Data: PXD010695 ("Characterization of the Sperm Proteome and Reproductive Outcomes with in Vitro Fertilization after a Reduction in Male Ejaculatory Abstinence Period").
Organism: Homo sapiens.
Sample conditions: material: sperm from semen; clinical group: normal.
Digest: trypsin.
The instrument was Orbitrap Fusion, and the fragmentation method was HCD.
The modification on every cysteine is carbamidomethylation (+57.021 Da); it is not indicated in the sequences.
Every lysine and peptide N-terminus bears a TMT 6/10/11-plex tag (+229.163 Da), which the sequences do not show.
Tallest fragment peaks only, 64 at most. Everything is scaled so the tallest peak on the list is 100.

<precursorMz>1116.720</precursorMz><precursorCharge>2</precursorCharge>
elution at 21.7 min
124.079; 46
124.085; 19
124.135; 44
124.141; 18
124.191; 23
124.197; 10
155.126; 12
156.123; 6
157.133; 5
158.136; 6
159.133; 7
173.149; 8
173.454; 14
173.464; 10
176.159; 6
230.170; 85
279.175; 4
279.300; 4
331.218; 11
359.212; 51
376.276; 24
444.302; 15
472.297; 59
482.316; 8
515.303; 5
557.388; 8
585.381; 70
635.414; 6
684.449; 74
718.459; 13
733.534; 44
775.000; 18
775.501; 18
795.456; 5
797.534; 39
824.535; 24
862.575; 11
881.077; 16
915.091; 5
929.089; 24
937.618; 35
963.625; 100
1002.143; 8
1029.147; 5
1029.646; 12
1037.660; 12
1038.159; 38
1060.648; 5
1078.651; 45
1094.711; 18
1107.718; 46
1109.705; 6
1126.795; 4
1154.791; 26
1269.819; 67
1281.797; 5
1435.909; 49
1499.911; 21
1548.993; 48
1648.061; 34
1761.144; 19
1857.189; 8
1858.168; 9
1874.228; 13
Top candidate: EIIVIKDTEKK, probability 99%
Modifications: only the fixed ones; Molecular formula: C91[13C]16H186N18[15N]4O27; Cleavages seen: 10 of 10; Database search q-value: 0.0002; Protein match: A-kinase anchor protein 4 (AKAP4, Q5JQC9); Order not shown by the fragments: none
Matched peaks: {"intact tag": 230.170, "a(1)": 331.218, "b(1)": 359.212, "y(1)": 376.276, "a(2)": 444.302, "b(2)": 472.297, "a(3)": 557.388, "b(3)": 585.381, "b(7)++": 635.414, "b(4)": 684.449, "y(6)++": 718.459, "y(2)": 733.534, "y(7)++": 775.000, "y(7)++ M+1": 775.501, "b(5)": 797.534, "y(8)++": 824.535, "y(3)": 862.575, "y(9)++": 881.077, "b(10)++": 929.089, "y(10)++": 937.618, "y(4)": 963.625, "y(5)-H2O": 1060.648, "y(5)": 1078.651, "prec-H2O++": 1107.718, "a(6)": 1126.795, "b(6)": 1154.791, "b(7)": 1269.819, "y(6)": 1435.909, "b(9)": 1499.911, "y(7)": 1548.993, "y(8)": 1648.061, "y(9)": 1761.144, "y(10)": 1874.228}